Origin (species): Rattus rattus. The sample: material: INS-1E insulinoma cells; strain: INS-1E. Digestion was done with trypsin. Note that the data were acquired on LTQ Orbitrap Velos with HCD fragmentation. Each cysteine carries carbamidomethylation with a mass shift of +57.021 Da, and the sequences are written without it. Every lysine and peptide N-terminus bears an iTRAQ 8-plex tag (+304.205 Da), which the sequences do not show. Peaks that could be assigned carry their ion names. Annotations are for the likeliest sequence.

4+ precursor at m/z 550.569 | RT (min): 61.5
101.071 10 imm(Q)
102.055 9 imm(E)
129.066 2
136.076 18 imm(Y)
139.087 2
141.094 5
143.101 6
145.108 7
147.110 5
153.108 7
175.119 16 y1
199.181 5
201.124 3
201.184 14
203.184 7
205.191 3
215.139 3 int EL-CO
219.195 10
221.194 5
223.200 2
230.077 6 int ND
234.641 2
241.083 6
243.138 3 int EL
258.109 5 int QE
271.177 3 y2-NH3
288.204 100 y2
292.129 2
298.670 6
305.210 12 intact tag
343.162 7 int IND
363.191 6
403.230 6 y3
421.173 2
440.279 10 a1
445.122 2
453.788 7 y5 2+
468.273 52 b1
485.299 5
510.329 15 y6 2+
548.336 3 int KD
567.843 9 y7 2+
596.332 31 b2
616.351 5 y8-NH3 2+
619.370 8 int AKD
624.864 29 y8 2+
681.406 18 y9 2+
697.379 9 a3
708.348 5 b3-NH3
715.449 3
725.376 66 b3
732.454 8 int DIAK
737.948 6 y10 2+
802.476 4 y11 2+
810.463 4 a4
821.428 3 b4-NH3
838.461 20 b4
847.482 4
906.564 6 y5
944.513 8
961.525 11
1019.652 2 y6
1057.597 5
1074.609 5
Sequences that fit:
1) YQELINDIAKDIR (0.99)
PTMs: only the fixed ones
Elemental formula: C84[13C]14H163N25[15N]2O29
Share of listed intensity explained: 77%
Cleavages seen: 11 of 12
Protein: IQ motif containing GTPase activating protein 1 (Iqgap1, A0A8I6AJK7)
Location: 1597-1609
Neutral mass: 2198.247 Da